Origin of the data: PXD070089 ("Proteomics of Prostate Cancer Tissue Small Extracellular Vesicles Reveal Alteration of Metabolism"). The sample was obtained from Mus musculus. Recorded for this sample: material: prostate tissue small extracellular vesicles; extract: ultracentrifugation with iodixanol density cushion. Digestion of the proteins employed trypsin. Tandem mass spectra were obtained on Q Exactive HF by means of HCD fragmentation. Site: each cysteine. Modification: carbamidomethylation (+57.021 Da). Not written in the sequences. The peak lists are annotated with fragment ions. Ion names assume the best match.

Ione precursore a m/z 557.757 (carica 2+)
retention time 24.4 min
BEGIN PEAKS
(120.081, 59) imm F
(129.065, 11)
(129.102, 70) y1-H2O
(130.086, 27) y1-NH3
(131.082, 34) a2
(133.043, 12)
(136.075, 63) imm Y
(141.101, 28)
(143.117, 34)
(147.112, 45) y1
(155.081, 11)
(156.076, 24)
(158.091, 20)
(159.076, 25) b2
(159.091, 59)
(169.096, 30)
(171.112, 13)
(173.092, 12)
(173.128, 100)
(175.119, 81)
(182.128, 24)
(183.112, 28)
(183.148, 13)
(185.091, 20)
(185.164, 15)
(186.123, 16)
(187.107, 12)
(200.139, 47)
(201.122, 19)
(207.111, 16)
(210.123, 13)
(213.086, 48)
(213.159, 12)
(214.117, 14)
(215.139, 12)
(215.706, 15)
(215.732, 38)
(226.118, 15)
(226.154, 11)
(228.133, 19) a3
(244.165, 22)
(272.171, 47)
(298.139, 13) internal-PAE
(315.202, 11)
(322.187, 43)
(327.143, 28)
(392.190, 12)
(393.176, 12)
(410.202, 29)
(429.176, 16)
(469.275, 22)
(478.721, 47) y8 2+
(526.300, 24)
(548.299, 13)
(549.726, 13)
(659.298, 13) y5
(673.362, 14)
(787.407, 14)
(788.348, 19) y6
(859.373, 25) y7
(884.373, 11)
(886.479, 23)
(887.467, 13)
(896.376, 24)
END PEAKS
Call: SAPAESYFDK
How sure: high, 85%
Elemental formula: C50H71N11O18; Calculated mass: 1113.4979 Da; Bond coverage: 5 of 9; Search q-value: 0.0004; Protein: Scavenger receptor cysteine-rich domain-containing protein DMBT1 (Cdcp3, A0A1L1SUH6); Neutral mass: 1113.499 Da; Termini: one end was not made by the enzyme; Order taken from the database: S1-A2, S6-D9